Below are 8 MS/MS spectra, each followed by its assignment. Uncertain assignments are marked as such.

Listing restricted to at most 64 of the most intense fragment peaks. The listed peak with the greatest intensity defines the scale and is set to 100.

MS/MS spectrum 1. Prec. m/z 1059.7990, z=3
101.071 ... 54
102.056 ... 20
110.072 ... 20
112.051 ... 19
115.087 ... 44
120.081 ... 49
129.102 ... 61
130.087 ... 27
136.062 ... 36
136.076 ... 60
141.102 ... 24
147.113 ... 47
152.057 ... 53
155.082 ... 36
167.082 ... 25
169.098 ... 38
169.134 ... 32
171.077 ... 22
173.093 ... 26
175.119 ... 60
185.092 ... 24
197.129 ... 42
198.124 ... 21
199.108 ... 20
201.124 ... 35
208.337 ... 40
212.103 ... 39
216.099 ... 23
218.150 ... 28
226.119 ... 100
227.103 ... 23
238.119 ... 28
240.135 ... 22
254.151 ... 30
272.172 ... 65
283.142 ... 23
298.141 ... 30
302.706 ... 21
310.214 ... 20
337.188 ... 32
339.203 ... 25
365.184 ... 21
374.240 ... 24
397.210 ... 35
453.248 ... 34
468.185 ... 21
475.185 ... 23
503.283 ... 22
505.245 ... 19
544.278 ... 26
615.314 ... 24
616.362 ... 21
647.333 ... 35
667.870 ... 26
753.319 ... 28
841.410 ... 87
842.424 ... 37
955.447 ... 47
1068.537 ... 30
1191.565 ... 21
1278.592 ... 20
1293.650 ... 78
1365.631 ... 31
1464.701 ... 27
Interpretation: STSGGGGPST[Phospho]PGGTANMSGAATPQLNPEAFSYK (unlikely, 20%) or STSGGGGPSTPGGTANMSGAAT[Phospho]PQLNPEAFSYK (unlikely, 20%) or STSGGGGPS[Phospho]TPGGTANMSGAATPQLNPEAFSYK (unlikely, 15%) or STSGGGGPSTPGGTANMS[Phospho]GAATPQLNPEAFSYK (unlikely, 10%)
The site of the modification is ambiguous.
Matched peaks, assuming the first: {"147.113": "y1", "397.210": "y3", "199.108": "y3 2+", "544.278": "y4", "615.314": "y5", "841.410": "y7", "955.447": "y8", "1068.537": "y9", "1293.650": "y11", "647.333": "y11 2+", "129.102": "y1-H2O", "130.087": "y1-NH3", "171.077": "b2-H2O", "212.103": "int GGP", "216.099": "int GGT", "298.141": "int PEA", "339.203": "int PQL", "453.248": "int PQLN", "101.071": "Q immonium", "102.056": "E immonium", "120.081": "F immonium", "136.076": "Y immonium"}

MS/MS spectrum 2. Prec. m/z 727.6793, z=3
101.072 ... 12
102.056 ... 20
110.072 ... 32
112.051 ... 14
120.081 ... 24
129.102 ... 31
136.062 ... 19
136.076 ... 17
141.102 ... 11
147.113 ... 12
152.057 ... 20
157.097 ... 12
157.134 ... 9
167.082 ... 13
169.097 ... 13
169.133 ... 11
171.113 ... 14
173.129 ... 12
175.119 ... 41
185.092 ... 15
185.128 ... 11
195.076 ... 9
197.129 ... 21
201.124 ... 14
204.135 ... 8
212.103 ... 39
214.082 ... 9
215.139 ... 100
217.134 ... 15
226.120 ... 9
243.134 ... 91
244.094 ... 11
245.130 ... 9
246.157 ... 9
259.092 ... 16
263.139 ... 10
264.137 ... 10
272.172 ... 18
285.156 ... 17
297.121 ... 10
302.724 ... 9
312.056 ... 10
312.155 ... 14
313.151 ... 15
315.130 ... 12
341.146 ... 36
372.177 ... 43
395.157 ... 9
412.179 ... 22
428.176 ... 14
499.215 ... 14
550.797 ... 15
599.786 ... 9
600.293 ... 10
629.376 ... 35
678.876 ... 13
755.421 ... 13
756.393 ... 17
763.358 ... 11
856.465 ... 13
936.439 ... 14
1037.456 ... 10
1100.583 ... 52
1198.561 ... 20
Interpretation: LEEISPNEAPFTGS[Phospho]PTQKR (probable, 90%)
Taxon: Neurospora crassa
Stretches of unproven order: L1-E2, I4-A9, P10-S14, P15-K18
Matched peaks: {"175.119": "y1", "629.376": "y5", "1198.561": "y10", "599.786": "y10 2+", "243.134": "b2", "372.177": "b3", "755.421": "y7-H3PO4", "856.465": "y8-H3PO4", "936.439": "y8-H2O", "1100.583": "y10-H3PO4", "550.797": "y10-H3PO4 2+", "215.139": "a2", "141.102": "int AP-CO", "157.097": "int SP-CO", "167.082": "int SP-H2O", "169.097": "int AP", "173.129": "int IS-CO", "185.092": "int SP", "201.124": "int IS", "212.103": "int PN", "217.134": "int PF-CO", "244.094": "int NE", "245.130": "int PF", "259.092": "int EE", "297.121": "int NEA-H2O", "315.130": "int NEA", "341.146": "int PNE", "428.176": "int SPNE", "101.072": "Q immonium", "102.056": "E immonium", "120.081": "F immonium", "600.293": "y10 2+ 13C"}

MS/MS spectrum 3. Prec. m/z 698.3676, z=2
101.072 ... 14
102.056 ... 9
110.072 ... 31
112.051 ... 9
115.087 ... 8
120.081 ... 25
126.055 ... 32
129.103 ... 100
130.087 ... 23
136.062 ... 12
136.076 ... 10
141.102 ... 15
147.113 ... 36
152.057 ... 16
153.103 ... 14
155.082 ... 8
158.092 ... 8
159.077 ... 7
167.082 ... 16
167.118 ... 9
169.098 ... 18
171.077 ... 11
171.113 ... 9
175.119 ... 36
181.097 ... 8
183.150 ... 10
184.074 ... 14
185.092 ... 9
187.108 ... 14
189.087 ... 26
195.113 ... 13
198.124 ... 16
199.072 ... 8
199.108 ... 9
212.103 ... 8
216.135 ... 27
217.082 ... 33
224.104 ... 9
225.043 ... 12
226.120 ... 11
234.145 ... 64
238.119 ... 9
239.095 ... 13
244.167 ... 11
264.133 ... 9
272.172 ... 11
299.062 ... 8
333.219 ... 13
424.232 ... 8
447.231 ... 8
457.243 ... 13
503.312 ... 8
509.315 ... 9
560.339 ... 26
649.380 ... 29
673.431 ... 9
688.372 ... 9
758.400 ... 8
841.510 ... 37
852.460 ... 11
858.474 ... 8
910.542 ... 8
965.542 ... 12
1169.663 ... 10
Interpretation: KSTAS[Phospho]PAIGGLVSK (probable, 85%) or KS[Phospho]TASPAIGGLVSK (unlikely, 5%) or KST[Phospho]ASPAIGGLVSK (unlikely, 5%)
The site of the modification is ambiguous.
Taxon: Neurospora crassa
Stretches of unproven order: K1-S2, T3-S5, P6-A7, G10-L11
Matched peaks, assuming the first: {"147.113": "y1", "234.145": "y2", "333.219": "y3", "503.312": "y5", "560.339": "y6", "673.431": "y7", "841.510": "y9", "216.135": "b2", "129.103": "y1-H2O", "130.087": "y1-NH3", "910.542": "y10-H3PO4", "1169.663": "y13-H3PO4", "198.124": "b2-H2O", "199.108": "b2-NH3", "457.243": "b5-H3PO4", "852.460": "b10-H3PO4", "965.542": "b11-H3PO4", "649.380": "parent-H3PO4 2+"}

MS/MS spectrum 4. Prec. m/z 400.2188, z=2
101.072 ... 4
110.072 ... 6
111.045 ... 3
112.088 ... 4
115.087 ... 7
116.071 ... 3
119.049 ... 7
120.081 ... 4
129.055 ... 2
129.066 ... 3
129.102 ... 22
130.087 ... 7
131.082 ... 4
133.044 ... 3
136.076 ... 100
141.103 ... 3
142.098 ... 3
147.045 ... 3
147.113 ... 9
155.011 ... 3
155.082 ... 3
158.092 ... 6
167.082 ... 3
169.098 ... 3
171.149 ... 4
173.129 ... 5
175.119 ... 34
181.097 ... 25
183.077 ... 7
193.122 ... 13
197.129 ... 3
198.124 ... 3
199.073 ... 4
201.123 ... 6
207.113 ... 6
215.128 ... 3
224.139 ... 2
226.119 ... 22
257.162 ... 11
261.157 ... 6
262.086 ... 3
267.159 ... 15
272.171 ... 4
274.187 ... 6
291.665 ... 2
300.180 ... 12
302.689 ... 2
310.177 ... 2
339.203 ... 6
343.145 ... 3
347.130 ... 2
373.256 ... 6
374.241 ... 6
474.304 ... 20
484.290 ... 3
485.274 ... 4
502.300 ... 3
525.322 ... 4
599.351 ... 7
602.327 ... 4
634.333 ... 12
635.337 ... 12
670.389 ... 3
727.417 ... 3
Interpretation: [Acetyl]-SAPQLNK (probable, 90%)
Taxon: Neurospora crassa
Stretches of unproven order: none
Matched peaks: {"147.113": "y1", "261.157": "y2", "374.241": "y3", "502.300": "y4", "599.351": "y5", "300.180": "y5 2+", "670.389": "y6", "129.102": "y1-H2O", "130.087": "y1-NH3", "484.290": "y4-H2O", "485.274": "y4-NH3", "291.665": "y5-NH3 2+", "183.077": "b2-H2O", "101.072": "Q immonium"}

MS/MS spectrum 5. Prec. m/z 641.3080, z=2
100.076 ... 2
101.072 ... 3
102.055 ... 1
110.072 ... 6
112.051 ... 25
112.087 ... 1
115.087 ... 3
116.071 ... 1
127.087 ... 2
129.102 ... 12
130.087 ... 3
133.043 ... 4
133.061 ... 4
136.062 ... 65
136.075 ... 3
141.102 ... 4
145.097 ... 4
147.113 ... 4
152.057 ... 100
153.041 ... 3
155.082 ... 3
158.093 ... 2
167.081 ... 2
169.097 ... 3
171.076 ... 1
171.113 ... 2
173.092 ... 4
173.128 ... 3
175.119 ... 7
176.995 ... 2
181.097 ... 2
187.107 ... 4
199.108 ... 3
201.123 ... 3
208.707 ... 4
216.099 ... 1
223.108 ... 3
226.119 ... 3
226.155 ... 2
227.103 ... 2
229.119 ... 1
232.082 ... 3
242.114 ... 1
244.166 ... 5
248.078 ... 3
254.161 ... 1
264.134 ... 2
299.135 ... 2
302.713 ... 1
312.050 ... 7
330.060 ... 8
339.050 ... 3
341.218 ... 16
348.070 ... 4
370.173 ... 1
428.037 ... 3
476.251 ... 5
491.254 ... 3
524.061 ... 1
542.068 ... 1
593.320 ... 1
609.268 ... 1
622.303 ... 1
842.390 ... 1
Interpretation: ATSGATAIST[Phospho]PPK (possible, 45%) or ATSGATAIS[Phospho]TPPK (unlikely, 30%) or ATS[Phospho]GATAISTPPK (unlikely, 10%)
The site of the modification is ambiguous.
Taxon: Neurospora crassa
Matched peaks, assuming the first: {"147.113": "y1", "244.166": "y2", "341.218": "y3", "609.268": "y5", "173.092": "b2", "129.102": "y1-H2O", "130.087": "y1-NH3", "226.155": "y2-H2O", "155.082": "b2-H2O", "242.114": "b3-H2O", "299.135": "b4-H2O", "370.173": "b5-H2O", "145.097": "a2"}

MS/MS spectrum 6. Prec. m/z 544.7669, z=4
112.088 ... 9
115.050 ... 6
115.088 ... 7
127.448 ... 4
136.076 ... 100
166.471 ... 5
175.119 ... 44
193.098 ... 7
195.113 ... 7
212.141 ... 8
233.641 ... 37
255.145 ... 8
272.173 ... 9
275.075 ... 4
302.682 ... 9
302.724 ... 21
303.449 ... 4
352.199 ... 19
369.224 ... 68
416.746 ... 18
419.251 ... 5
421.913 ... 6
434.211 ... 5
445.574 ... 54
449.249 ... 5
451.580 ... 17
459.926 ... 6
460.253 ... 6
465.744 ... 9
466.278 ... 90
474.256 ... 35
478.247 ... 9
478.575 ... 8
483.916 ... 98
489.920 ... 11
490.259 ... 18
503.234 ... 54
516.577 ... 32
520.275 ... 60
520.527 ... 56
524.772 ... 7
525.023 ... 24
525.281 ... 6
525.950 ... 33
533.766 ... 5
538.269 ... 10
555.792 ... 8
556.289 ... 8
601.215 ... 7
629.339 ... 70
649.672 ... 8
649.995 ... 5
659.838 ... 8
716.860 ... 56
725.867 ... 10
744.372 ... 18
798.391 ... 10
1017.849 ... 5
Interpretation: GGYRS[Phospho]PPRRPIDDYPPPR (confident, 99%)
Taxon: Neurospora crassa
Stretches of unproven order: Y3-R4, P6-D12
Matched peaks: {"175.119": "y1", "272.173": "y2", "369.224": "y3", "466.278": "y4", "233.641": "y4 2+", "629.339": "y5", "744.372": "y6", "525.950": "y13 3+", "115.050": "b2", "434.211": "b4", "601.215": "b5", "716.860": "b12 2+", "516.577": "b13 3+", "255.145": "y2-NH3", "352.199": "y3-NH3", "449.249": "y4-NH3", "503.234": "b5-H3PO4", "520.275": "parent-H3PO4 4+", "195.113": "int PP", "112.088": "R-NH3 immonium", "136.076": "Y immonium", "520.527": "parent-H3PO4 4+ 13C"}

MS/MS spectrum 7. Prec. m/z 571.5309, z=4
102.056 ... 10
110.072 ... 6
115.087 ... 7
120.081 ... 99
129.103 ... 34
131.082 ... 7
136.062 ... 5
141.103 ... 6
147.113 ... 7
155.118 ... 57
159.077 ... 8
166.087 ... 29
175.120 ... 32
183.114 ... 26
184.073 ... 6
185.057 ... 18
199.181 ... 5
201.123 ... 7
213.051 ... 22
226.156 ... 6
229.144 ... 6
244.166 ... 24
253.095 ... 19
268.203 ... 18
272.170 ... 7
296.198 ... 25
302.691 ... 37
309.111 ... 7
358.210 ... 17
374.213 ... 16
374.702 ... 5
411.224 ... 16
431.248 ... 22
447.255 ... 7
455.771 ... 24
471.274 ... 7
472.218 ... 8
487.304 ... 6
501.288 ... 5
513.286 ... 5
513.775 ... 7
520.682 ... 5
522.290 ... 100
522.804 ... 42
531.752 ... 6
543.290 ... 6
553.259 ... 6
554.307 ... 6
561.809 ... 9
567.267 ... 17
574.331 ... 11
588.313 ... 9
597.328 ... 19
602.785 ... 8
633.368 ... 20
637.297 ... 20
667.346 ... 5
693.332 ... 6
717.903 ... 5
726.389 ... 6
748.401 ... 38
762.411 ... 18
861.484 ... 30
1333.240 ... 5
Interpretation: TGNNTS[Phospho]PPGAIAPDQRPTRPR (likely, 75%) or TGNNT[Phospho]SPPGAIAPDQRPTRPR (unlikely, 15%)
The site of the modification is ambiguous.
Taxon: Neurospora crassa
Matched peaks, assuming the first: {"175.120": "y1", "272.170": "y2", "455.771": "y7 2+", "513.286": "y8 2+", "561.809": "y9 2+", "597.328": "y10 2+", "717.903": "y13 2+", "159.077": "b2", "447.255": "y7-NH3 2+", "131.082": "a2", "567.267": "parent-NH3 4+"}

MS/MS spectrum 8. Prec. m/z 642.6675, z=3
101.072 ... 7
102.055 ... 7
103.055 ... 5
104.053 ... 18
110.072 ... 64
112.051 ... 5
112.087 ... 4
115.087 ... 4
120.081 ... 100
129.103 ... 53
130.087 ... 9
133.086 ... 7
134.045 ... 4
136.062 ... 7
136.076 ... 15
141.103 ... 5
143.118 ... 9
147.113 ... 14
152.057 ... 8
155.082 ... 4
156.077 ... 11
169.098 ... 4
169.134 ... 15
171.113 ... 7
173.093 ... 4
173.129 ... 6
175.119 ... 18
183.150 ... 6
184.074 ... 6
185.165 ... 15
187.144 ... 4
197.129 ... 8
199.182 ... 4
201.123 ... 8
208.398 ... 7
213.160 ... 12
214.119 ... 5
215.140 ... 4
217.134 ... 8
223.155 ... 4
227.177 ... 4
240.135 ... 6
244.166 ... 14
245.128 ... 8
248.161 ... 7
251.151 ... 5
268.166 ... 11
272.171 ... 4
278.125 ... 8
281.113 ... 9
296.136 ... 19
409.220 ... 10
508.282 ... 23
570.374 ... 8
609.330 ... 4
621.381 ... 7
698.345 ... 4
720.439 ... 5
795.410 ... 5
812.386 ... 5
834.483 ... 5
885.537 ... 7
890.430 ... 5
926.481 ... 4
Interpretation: SAHLVLVNMASGHTPYTK (confident, 99%)
Taxon: Neurospora crassa
Stretches of unproven order: S1-H3, M9-A10, S11-H13, T14-Y16
Matched peaks: {"147.113": "y1", "248.161": "y2", "609.330": "y5", "890.430": "y8", "296.136": "b3", "409.220": "b4", "508.282": "b5", "621.381": "b6", "720.439": "b7", "834.483": "b8", "129.103": "y1-H2O", "130.087": "y1-NH3", "278.125": "b3-H2O", "104.053": "M immonium", "110.072": "H immonium", "136.076": "Y immonium"}

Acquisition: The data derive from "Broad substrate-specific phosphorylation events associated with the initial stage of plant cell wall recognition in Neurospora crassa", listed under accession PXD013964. The biological material was derived from Neurospora crassa. Digestion was done with trypsin. Instrument: Q Exactive.